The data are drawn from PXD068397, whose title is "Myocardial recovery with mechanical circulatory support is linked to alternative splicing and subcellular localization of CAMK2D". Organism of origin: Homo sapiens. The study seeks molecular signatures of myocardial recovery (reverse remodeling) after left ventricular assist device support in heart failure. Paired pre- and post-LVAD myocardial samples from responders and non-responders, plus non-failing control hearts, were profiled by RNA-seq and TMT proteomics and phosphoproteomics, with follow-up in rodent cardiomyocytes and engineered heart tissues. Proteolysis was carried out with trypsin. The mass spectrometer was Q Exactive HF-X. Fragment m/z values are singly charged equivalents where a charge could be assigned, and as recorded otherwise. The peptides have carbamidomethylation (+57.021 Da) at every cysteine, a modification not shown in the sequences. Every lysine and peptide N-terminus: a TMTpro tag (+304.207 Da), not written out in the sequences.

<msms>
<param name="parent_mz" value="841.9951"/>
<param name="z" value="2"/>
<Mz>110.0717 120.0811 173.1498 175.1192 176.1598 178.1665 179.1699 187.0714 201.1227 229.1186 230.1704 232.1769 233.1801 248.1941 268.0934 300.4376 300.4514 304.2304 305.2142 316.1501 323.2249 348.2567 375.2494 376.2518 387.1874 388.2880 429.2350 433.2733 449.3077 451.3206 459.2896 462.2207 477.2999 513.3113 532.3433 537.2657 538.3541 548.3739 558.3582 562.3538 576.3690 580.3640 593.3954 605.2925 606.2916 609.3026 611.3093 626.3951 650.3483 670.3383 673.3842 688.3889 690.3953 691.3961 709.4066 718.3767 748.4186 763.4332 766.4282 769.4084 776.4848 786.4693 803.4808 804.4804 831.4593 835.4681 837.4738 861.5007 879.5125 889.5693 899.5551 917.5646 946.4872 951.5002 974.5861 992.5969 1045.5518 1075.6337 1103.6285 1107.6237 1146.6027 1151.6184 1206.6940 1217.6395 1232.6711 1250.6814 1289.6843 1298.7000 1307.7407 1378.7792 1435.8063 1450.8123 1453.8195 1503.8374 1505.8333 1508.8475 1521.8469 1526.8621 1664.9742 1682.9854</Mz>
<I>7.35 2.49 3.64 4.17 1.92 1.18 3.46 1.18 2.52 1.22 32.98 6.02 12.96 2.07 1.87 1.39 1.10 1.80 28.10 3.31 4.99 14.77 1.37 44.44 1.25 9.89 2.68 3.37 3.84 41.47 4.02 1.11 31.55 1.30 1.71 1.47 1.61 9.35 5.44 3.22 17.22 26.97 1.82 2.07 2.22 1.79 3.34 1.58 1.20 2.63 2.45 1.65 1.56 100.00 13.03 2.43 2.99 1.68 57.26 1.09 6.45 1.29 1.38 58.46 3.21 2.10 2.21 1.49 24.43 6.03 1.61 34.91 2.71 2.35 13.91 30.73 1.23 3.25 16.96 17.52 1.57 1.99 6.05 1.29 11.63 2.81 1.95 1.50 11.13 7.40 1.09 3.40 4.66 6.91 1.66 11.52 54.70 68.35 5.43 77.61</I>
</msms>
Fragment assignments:
691.3961	b4+
1682.9854	prec+
804.4804	b5+
766.4282	y4+
376.2518	b1+
451.3206	y1+
917.5646	b6+
477.2999	b2+
992.5969	y6+
305.2142	intact tag
580.3640	y2+
879.5125	y5+
1107.6237	y7+
576.3690	b3+
1103.6285	b8+
348.2567	a1+
974.5861	b7+
709.4066	y3+
1232.6711	b9+
1307.7407	y9+
548.3739	a3+
776.4848	a5+
1206.6940	y8+
889.5693	a6+
558.3582	b3-H2O+
459.2896	b2-H2O+
449.3077	a2+
316.1501	TVN[+0.9840] internal
1075.6337	a8+
562.3538	y2-H2O+
748.4186	y4-H2O+
429.2350	TVN[+0.9840]L internal
201.1227	TV internal
673.3842	b4-H2O+
899.5551	b6-H2O+
861.5007	y5-H2O+
786.4693	b5-H2O+
229.1186	N[+0.9840]L internal
187.0714	GE internal
Top candidate: ATVN[+0.9840]LLGEEK (99%)
Modified residues: deamidation on N4; Chemical formula: C62[13C]14H129N13[15N]4O24; Calculated mass: 1681.9747 Da; Precursor error: +0.5 ppm; Backbone bonds with an ion: 9 of 9; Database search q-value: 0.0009; Precursor neutral mass: 1681.976 Da; Order not shown by the fragments: none